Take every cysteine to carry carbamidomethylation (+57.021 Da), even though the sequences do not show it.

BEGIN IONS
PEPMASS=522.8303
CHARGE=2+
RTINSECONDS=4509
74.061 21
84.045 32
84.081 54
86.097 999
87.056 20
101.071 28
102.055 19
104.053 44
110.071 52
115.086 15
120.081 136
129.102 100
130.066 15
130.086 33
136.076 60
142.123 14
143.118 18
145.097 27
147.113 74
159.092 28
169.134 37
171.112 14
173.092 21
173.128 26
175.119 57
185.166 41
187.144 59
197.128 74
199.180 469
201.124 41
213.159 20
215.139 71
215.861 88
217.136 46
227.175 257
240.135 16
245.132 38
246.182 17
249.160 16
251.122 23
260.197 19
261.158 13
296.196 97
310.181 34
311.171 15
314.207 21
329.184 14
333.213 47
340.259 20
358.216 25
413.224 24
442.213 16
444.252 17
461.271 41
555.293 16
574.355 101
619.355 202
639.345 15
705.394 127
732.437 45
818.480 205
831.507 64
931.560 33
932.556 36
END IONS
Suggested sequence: LLLMLQSVK - 99%
Modified residues: none
Chemical formula: C48H89N11O12S
Calculated mass: 1043.6413 Da
Explained intensity: 63%
Backbone bonds with an ion: 8 of 8
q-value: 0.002
Precursor neutral mass: 1043.646 Da
Residues whose order the peaks leave open: none
Assignments:
Q-NH3 immonium: 84.045
K-NH3 immonium: 84.081
L/I immonium: 86.097
Q immonium: 101.071
M immonium: 104.053
y1-H2O: 129.102
y1-NH3: 130.086
y1: 147.113
a2: 199.180
int. LM-CO: 217.136
b2: 227.175
int. LM: 245.132
y2: 246.182
y3: 333.213
b3: 340.259
int. LLM: 358.216
y4: 461.271
y5: 574.355
y6: 705.394
y7: 818.480
y8: 931.560
y8 isotope: 932.556

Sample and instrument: The protein sample was treated with trypsin for digestion. Which instrument and fragmentation? Q Exactive HF-X and HCD.